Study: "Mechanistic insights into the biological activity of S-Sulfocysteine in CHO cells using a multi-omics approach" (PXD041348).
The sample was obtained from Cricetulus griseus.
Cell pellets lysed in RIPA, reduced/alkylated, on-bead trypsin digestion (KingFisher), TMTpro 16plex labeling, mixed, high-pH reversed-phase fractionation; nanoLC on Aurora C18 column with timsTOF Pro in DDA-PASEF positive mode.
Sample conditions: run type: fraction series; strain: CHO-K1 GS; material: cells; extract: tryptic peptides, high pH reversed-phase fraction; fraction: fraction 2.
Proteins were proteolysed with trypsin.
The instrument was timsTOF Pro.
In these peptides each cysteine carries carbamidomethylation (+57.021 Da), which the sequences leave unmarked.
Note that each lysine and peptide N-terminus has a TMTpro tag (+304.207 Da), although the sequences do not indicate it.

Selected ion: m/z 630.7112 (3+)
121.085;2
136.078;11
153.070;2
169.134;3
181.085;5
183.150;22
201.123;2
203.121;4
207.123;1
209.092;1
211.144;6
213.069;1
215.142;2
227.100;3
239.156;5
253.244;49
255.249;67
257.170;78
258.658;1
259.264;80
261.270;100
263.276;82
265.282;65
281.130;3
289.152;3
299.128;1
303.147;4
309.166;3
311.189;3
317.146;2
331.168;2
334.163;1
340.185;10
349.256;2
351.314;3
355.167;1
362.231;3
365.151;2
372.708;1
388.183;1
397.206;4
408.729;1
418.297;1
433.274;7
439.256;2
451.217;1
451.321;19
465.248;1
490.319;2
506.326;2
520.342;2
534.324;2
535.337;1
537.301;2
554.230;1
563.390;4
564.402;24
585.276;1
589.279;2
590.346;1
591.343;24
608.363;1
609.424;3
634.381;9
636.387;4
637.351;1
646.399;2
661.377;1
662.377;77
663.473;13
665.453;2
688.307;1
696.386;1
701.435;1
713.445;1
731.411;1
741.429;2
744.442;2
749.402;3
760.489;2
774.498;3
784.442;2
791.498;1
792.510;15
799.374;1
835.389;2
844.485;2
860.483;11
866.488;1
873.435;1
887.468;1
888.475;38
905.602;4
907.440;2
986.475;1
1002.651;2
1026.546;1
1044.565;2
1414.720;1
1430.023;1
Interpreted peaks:
EPL internal	340.185
b1	362.231
b2	433.274
PLEV internal	439.256
y1	451.321
a3	506.326
b3	534.324
y2	564.402
b4	591.343
a5	634.381
b5	662.377
y3	663.473
b6-H2O	741.429
y4-H2O	774.498
y4	792.510
a7	860.483
b7	888.475
y5	905.602
y6	1002.651
Candidates: {"GATGAPEPLEVIK": "99%"}
Monoisotopic mass: 1889.1119 Da | Error: -0.1 ppm | Matched intensity: 28% | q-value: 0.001 | Protein match: Kelch domain containing 4 (Klhdc4, G3GRV0) | Location: 374-386 | Precursor neutral mass: 1889.112 Da | Cleavage: one end was not made by the enzyme